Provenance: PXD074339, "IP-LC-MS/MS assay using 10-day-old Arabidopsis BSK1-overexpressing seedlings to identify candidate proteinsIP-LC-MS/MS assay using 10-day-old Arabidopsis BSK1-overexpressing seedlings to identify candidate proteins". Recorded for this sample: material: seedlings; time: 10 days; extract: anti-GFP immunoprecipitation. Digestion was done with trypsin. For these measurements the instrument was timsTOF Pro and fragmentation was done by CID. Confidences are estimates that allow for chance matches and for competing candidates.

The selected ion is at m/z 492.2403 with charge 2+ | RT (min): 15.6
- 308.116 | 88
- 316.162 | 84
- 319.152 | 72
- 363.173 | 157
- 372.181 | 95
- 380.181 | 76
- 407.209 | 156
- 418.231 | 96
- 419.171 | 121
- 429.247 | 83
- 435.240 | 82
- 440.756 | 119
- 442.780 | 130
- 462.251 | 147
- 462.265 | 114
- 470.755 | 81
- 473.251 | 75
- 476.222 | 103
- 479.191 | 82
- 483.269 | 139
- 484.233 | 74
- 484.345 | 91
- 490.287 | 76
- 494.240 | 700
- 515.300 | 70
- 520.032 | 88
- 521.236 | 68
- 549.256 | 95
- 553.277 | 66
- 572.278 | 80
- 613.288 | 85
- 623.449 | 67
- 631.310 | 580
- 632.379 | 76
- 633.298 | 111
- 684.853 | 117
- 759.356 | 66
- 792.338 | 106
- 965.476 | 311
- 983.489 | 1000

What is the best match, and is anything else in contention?
[Gln->pyro-Glu]-QIQHSMTR (98%)

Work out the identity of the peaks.
380.18  y6^2
407.21  y3
476.22  y4-H2O
494.24  y4
613.29  y5-H2O
631.31  y5
759.36  y6
792.34  b7-NH3

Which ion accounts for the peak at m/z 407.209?
The peak at m/z 407.209 comes from y3, that is, the last 3 residues (MTR), charge 1+.

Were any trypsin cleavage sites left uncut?
Zero.